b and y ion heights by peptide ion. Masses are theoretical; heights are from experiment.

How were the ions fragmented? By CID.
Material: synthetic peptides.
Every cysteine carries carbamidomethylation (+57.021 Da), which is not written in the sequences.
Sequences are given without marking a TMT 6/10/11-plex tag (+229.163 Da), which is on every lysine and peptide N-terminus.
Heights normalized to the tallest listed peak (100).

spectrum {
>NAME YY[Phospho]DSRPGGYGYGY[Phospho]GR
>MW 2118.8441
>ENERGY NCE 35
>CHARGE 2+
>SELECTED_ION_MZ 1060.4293
#m/z RelativeIntensity label
393.234 5 b1
475.170 1 y3
532.192 2 y4
574.752 2 b7++
636.263 5 b2
695.255 3 y5
751.290 100 b3
752.276 29 y6
838.322 2 b4
915.340 6 y7
944.863 3 b13++
972.361 54 y8
973.373 10 b14++
994.423 33 b5
1029.383 9 y9
1126.435 27 y10
1148.498 3 b7
1205.519 2 b8
1282.536 3 y11
1368.582 6 b9
1369.568 70 y12
1425.604 3 b10
1588.667 2 b11
1645.689 1 b12
1727.625 3 y14
1945.740 2 b14
}

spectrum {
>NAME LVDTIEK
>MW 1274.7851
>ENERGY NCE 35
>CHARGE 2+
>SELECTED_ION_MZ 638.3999
#m/z RelativeIntensity label
343.254 26 b1
376.276 23 y1
442.323 20 b2
505.318 19 y2
557.350 100 b3
618.402 9 y3
658.397 8 b4
719.450 86 y4
771.481 10 b5
834.477 30 y5
900.524 17 b6
933.545 31 y6
}

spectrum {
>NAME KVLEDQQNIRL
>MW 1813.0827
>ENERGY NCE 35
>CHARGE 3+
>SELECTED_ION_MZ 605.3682
#m/z RelativeIntensity label
294.218 7 b1++
343.752 10 b2++
386.227 3 y6++
400.294 15 b3++
464.815 17 b4++
515.330 2 y4
522.329 100 b5++
586.358 8 b6++
587.428 3 b1
643.389 3 y5
650.387 7 b7++
707.409 12 b8++
763.951 5 b9++
771.447 34 y6
886.474 8 y7
1015.517 5 y8
1128.601 3 y9
}

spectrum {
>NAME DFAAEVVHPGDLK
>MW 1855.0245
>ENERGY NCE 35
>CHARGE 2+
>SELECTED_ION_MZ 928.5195
#m/z RelativeIntensity label
345.197 7 b1
376.276 34 y1
489.360 43 y2
492.266 8 b2
549.793 1 b8++
563.303 10 b3
604.387 4 y3
634.340 12 b4
661.408 11 y4
682.890 1 y11++
684.343 4 b11++
740.885 4 b12++
756.425 10 y12++
758.461 100 y5
763.382 34 b5
862.451 42 b6
895.520 31 y6
961.519 60 b7
994.588 18 y7
1093.657 12 y8
1098.578 41 b8
1222.699 7 y9
1293.736 7 y10
1364.774 4 y11
1367.679 26 b11
1480.763 12 b12
1511.842 5 y12
}

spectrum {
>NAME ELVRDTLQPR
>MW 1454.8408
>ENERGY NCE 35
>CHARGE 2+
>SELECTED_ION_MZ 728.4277
#m/z RelativeIntensity label
272.172 9 y2
359.213 10 b1
365.198 2 y6++
400.230 5 y3
472.297 11 b2
492.783 2 y8++
513.314 3 y4
528.816 1 b7++
549.325 38 y9++
571.365 12 b3
592.845 20 b8++
614.362 100 y5
641.372 14 b9++
842.493 82 b5
885.490 5 y7
943.541 3 b6
984.559 4 y8
1056.625 5 b7
1097.643 7 y9
1184.684 23 b8
1281.736 8 b9
}

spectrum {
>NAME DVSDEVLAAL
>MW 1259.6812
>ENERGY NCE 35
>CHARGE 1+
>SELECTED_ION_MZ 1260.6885
#m/z RelativeIntensity label
444.266 9 b2
531.298 7 b3
646.325 86 b4
775.367 80 b5
874.436 100 b6
987.520 84 b7
1058.557 82 b8
1129.594 50 b9
}

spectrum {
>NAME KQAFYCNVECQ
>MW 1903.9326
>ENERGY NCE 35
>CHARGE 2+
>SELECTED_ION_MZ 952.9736
#m/z RelativeIntensity label
307.107 3 y2
436.150 1 y3
535.218 4 y4
548.831 4 b5++
587.428 10 b1
628.847 10 b6++
649.261 3 y5
685.868 79 b7++
715.487 9 b2
735.402 59 b8++
786.524 14 b3
799.924 100 b9++
809.292 4 y6
879.939 85 b10++
933.592 20 b4
972.355 2 y7
1096.656 19 b5
1119.423 1 y8
1256.686 8 b6
1318.519 1 y10
1370.729 8 b7
1469.797 16 b8
1598.840 17 b9
}

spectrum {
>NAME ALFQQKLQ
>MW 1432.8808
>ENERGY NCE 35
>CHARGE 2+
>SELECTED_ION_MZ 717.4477
#m/z RelativeIntensity label
301.207 12 b1
414.291 14 b2
561.360 16 b3
567.348 1 y7++
587.871 74 b6++
617.418 10 y3
644.413 100 b7++
689.418 25 b4
745.477 11 y4
817.477 7 b5
873.536 13 y5
1020.604 19 y6
1133.688 14 y7
1174.735 1 b6
}

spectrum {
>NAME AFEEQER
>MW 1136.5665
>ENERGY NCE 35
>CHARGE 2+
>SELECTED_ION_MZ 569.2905
#m/z RelativeIntensity label
175.119 23 y1
301.207 28 b1
304.162 3 y2
432.220 70 y3
448.276 40 b2
577.318 68 b3
690.305 13 y5
706.361 100 b4
834.419 47 b5
837.374 40 y6
963.462 98 b6
}

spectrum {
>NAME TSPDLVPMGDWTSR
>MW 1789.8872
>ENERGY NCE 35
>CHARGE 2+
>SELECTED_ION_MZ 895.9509
#m/z RelativeIntensity label
331.218 11 b1
363.199 1 y3
418.250 20 b2
515.303 2 b3
549.278 84 y4
630.330 100 b4
664.305 2 y5
721.326 4 y6
743.414 45 b5
842.482 88 b6
852.367 3 y7
939.535 2 b7
949.420 93 y8
1048.488 17 y9
1070.575 4 b8
1127.597 2 b9
1161.572 87 y10
1242.624 57 b10
1276.599 4 y11
1373.652 32 y12
1428.703 2 b11
1460.684 14 y13
1529.751 1 b12
1616.783 3 b13
}

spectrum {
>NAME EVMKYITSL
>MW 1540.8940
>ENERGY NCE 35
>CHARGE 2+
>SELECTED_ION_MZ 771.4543
#m/z RelativeIntensity label
359.213 14 b1
458.281 11 b2
473.793 23 b4++
555.325 74 b5++
589.322 10 b3
611.867 100 b6++
662.391 81 b7++
705.907 38 b8++
946.580 6 b4
953.587 12 y6
1084.627 17 y7
1109.643 6 b5
1183.696 16 y8
1222.727 4 b6
}

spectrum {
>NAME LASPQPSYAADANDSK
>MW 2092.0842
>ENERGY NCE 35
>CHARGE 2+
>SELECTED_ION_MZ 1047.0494
#m/z RelativeIntensity label
343.254 23 b1
376.276 6 y1
414.291 30 b2
463.308 77 y2
501.323 63 b3
578.335 8 y3
598.376 3 b4
684.336 6 y11++
692.378 10 y4
726.435 65 b5
748.365 1 y12++
763.415 98 y5
796.891 12 y13++
823.488 2 b6
840.407 4 y14++
875.926 3 y15++
878.442 21 y6
910.520 9 b7
949.479 20 y7
1020.516 27 y8
1073.583 12 b8
1144.620 12 b9
1183.579 11 y9
1215.657 13 b10
1270.611 5 y10
1330.684 78 b11
1367.664 100 y11
1401.721 7 b12
1495.723 4 y12
1515.764 5 b13
1592.775 81 y13
1630.791 65 b14
1679.807 24 y14
1717.823 5 b15
1750.844 16 y15
}

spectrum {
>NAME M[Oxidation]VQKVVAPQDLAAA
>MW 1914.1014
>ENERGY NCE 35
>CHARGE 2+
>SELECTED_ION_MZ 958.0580
#m/z RelativeIntensity label
377.206 2 b1
476.274 2 b2
604.333 2 b3
615.886 26 b7++
656.395 1 y11++
664.412 2 b8++
685.352 31 y7
728.442 14 b9++
756.389 14 y8
769.959 5 y13++
785.955 100 b10++
842.497 42 b11++
855.457 6 y9
878.016 85 b12++
913.534 65 b13++
961.591 2 b4
1060.659 10 b5
1159.727 31 b6
1230.764 55 b7
1311.783 2 y11
1439.842 3 y12
1538.910 2 y13
}

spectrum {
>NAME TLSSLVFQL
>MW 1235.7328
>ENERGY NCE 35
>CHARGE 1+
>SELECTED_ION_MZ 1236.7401
#m/z RelativeIntensity label
444.302 5 b2
531.334 9 b3
618.366 20 b4
731.450 53 b5
830.518 100 b6
977.587 63 b7
1105.646 78 b8
}